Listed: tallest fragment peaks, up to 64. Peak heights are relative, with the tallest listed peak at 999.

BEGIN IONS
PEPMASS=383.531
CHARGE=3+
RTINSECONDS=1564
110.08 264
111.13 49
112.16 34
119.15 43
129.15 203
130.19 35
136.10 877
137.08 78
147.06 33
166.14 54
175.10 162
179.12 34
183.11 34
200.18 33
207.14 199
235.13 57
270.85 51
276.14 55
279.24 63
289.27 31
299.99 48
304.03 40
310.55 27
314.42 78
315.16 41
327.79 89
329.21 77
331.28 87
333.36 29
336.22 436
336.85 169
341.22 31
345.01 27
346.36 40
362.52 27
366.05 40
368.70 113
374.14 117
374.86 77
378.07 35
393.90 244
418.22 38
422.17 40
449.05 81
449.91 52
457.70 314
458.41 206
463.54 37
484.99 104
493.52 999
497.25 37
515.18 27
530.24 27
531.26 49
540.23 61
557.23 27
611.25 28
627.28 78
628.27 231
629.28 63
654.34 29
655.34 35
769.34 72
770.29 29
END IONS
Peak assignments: [(175.10, "y_1"), (331.28, "y_2"), (557.23, "y_4"), (279.24, "y_4²⁺"), (336.22, "y_5²⁺"), (393.90, "y_6²⁺"), (457.70, "y_7²⁺"), (493.52, "y_8²⁺"), (235.13, "b_2"), (207.14, "a_2"), (136.10, "imm Y")]
Candidate: YAKDNPERR
Estimated probability: 99%
PTMs: none; Chemical formula: C48H77N17O16; Bond coverage: 7 of 8; Protein's organism: Mus musculus

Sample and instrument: Derived from Mus musculus. The study asks how the piRNA-guided protein MIWI2 directs de novo DNA methylation of young transposable elements in male foetal germ cells. Anti-HA affinity purifications from foetal testes of mice carrying HA-tagged SPOCD1 were compared with the same purification from wild-type testes to find SPOCD1-associated proteins, with lysates treated with benzonase. Conditions of this sample: material: foetal testis; time: embryonic day 16.5; genotype: Spocd1 HA-tagged (Spocd1HA/+); treatment: benzonase; extract: anti-HA immunoprecipitation. The proteins underwent trypsin digestion. Fragmentation was carried out by HCD, with Orbitrap Fusion Lumos as the instrument. Fragment masses are of low resolution, good to about 0.5 m/z.